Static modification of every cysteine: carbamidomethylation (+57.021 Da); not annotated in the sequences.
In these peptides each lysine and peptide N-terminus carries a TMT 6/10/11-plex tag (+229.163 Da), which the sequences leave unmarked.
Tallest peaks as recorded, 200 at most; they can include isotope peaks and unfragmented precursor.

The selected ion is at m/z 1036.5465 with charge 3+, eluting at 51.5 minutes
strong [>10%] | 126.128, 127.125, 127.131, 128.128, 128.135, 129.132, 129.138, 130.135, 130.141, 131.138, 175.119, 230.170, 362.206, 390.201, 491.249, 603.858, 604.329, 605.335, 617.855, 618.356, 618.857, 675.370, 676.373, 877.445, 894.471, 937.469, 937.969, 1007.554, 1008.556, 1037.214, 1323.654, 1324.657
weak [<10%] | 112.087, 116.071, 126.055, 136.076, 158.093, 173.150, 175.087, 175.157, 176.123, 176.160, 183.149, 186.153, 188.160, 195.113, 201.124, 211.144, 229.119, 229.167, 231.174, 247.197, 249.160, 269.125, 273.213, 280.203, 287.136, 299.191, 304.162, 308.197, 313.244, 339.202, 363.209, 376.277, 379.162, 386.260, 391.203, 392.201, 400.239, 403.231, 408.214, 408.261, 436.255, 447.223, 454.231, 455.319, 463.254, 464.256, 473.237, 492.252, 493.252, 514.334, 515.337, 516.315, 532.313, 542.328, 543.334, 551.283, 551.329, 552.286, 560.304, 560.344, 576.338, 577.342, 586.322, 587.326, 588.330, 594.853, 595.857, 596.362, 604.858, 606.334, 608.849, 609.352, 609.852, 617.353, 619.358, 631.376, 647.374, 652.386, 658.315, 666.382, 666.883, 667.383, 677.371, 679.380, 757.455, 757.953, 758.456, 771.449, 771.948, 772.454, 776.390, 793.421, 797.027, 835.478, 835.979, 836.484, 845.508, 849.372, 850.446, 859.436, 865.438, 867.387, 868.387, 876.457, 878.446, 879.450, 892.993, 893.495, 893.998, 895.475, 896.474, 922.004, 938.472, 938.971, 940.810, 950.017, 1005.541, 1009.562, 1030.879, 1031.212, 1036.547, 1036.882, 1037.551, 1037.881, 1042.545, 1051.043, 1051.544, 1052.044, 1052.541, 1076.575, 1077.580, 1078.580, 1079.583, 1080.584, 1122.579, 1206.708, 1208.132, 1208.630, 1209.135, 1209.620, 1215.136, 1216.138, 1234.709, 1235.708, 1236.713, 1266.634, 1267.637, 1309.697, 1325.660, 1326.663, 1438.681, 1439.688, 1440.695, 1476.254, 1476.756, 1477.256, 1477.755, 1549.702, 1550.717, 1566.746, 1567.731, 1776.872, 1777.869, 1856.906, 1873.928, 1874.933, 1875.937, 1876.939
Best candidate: CTLAW(+15.99)KPPLQDGGSDITNYIVER (0.90)
Monoisotopic mass: 3106.6163 Da
Mass error: +0.4 ppm
Cleavages seen: 21 of 22
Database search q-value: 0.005
Residues whose order the peaks leave open: P8-L9
Labelled peaks: 230.170 is tag ion; 617.855 is b6^2; 675.370 is b4; 604.329 is b3; 128.128 is reporter; 127.131 is reporter; 129.138 is reporter; 129.132 is reporter; 618.356 is b6^2+i; 127.125 is reporter; 491.249 is b2; 130.135 is reporter; 128.135 is reporter; 126.128 is reporter; 130.141 is reporter; 175.119 is y1; 390.201 is b1; 1007.554 is y8; 1323.654 is y12; 1324.657 is y12+i; 131.138 is reporter; 1037.214 is parent^3+2i; 894.471 is y7; 937.969 is y17^2+i; 362.206 is a1; 1008.556 is y8+i; 877.445 is b5; 676.373 is b4+i; 605.335 is b3+i; 618.857 is b6^2+2i; 937.469 is y17^2; 1036.882 is parent^3+i; 893.495 is b11^2+i; 576.338 is a3; 551.283 is int(PPLQD); 1037.551 is parent^3+3i; 463.254 is a2; 895.475 is y7+i; 1325.660 is y12+2i; 892.993 is b11^2; 231.174 is tag ion+i; 1874.933 is y17+i; 878.446 is b5+i; 492.252 is b2+i; 938.472 is y17^2+2i; 1873.928 is y17; 1036.547 is parent^3; 893.998 is b11^2+2i; 391.203 is b1+i; 1051.043 is b15^2; 1051.544 is b15^2+i; 1234.709 is b6; 136.076 is Imm-Y; 1235.708 is b6+i; 1875.937 is y17+2i; 1052.044 is b15^2+2i; 586.322 is b3-H2O; 436.255 is int(PPLQ); 1438.681 is y13; 771.449 is b9^2; 647.374 is a4; 516.315 is y4; 183.149 is int(PL-CO); 1439.688 is y13+i; 1009.562 is y8+2i; 403.231 is y3; 677.371 is b4+2i; 666.382 is b7^2; 835.979 is b10^2+i; 619.358 is b6^2+3i; 577.342 is a3+i; 304.162 is y2; 473.237 is b2-H2O; 1208.630 is y19-H2O^2+i; 896.474 is y7+2i; 606.334 is b3+2i; 608.849 is b6-H2O^2; 793.421 is y6; 679.380 is y5; 771.948 is b9^2+i; 454.231 is int(PLQD); 552.286 is int(PPLQD)+i; 158.093 is y1-NH3; 666.883 is b7^2+i; 1031.212 is parent-NH3^3+i; 1206.708 is a6; 308.197 is int(PPL); 631.376 is int(AW(+15.99)K); 1208.132 is y19-H2O^2; 1777.869 is y16+i; 776.390 is y6-NH3; 1856.906 is y17-NH3; 493.252 is b2+2i; 1776.872 is y16; 1122.579 is y9; 879.450 is b5+2i; 609.352 is b6-H2O^2+i; 876.457 is y7-H2O; 1030.879 is parent-NH3^3; 609.852 is b6-H2O^2+2i; 363.209 is a1+i; 229.119 is int(DI); 201.124 is int(DI-CO); 1236.713 is b6+2i; 835.478 is b10^2; 1266.634 is y11; 211.144 is int(PL); 1209.135 is y19-H2O^2+2i; 1566.746 is y14; 667.383 is b7^2+2i; 1549.702 is y14-NH3; 287.136 is y2-NH3; 587.326 is b3-H2O+i; 950.017 is b13^2; 938.971 is y17^2+3i; 1267.637 is y11+i; 464.256 is a2+i; 379.162 is int(TNY); 1550.717 is y14-NH3+i; 176.123 is y1+i; 772.454 is b9^2+2i; 1876.939 is y17+3i; 859.436 is b5-H2O; 112.087 is Imm-R-NH3; 1052.541 is b15^2+3i; 1215.136 is b18^2; 339.202 is int(PLQ); 195.113 is int(PP); 1440.695 is y13+2i; 1326.663 is y12+3i; 836.484 is b10^2+2i; 588.330 is b3-H2O+2i; 455.319 is int(KP); 560.344 is int(W(+15.99)K)

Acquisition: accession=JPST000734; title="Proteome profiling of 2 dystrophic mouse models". The sample is from Mus musculus. Conditions of this sample: strain: C57BL/6 background; material: tibialis anterior muscle; health: mixed: healthy and Duchenne muscular dystrophy models; time: 16 weeks of age; multiplexed genotypes: wild type, mdx, mdx52 (3 mice each); fraction: IEF fraction 56. Proteins were proteolysed with trypsin. MS2 spectra: HCD, acquired on Q Exactive.